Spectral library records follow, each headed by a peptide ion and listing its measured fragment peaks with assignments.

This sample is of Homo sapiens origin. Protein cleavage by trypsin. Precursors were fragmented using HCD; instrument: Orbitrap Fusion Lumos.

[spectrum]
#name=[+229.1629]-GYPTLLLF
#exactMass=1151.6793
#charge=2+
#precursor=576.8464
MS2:
110.071 (1) / 120.080 (9) <imm(F)> / 136.076 (2) <imm(Y)> / 166.086 (6) <y(1)> / 175.119 (2) /
178.330 (11) / 199.180 (4) <int. LL-CO> / 227.176 (3) <int. LL> / 230.170 (7) <whole tag> / 279.170 (8) <y(2)> /
287.192 (4) <b(1)> / 299.173 (1) / 301.679 (4) / 315.676 (10) / 324.189 (1) /
324.682 (1) / 355.070 (2) / 358.220 (2) / 372.220 (5) / 376.275 (5) /
401.272 (1) / 422.261 (5) <a(2)> / 429.265 (2) / 442.321 (1) / 450.256 (25) <b(2)> /
463.311 (2) / 473.286 (3) / 514.337 (1) / 547.303 (2) <b(3)> / 586.366 (4) /
604.330 (3) / 620.362 (5) <a(4)> / 628.393 (3) / 630.345 (36) <b(4)-H2O> / 630.463 (2) /
648.356 (44) <b(4)> / 684.388 (1) / 689.421 (2) / 699.435 (4) / 717.413 (6) /
733.445 (27) <a(5)> / 743.432 (6) <b(5)-H2O> / 760.441 (2) / 761.439 (100) <b(5)> / 761.602 (2) /
770.463 (2) / 830.506 (3) / 846.528 (9) <a(6)> / 853.481 (1) / 874.523 (39) <b(6)> /
899.507 (5) / 987.596 (1) / 1030.553 (2)
Assignment confidence: confident

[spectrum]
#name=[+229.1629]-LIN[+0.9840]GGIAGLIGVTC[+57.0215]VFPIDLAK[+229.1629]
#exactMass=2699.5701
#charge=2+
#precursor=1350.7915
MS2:
138.054 (9) / 168.066 (8) / 178.325 (82) / 183.149 (5) / 184.256 (6) /
191.356 (5) / 204.086 (8) / 230.170 (46) <whole tag> / 262.737 (8) / 274.092 (6) /
315.260 (15) <a(1)> / 343.255 (37) <b(1)> / 345.227 (8) / 364.312 (6) / 376.276 (30) <y(1)> /
447.312 (17) <y(2)> / 451.729 (6) / 453.198 (8) / 456.340 (38) <b(2)> / 550.252 (15) /
560.400 (34) <y(3)> / 571.364 (100) <b(3)> / 675.423 (15) <y(4)> / 685.403 (8) <b(5)> / 697.320 (10) /
798.495 (13) <b(6)> / 810.403 (10) / 853.453 (86) / 869.529 (11) <b(7)> / 885.555 (44) <y(6)> /
926.540 (14) <b(8)> / 927.557 (11) / 957.461 (9) / 966.528 (22) / 995.007 (29) /
1032.636 (15) <y(7)> / 1033.626 (20) / 1039.636 (18) <b(9)> / 1043.536 (15) / 1129.589 (14) /
1132.692 (8) / 1153.716 (16) / 1209.743 (7) <b(11)> / 1233.604 (10) / 1276.674 (15) /
1310.755 (9) / 1342.782 (8) / 1393.785 (8) / 1549.890 (10) / 1550.869 (9)
Assignment confidence: confident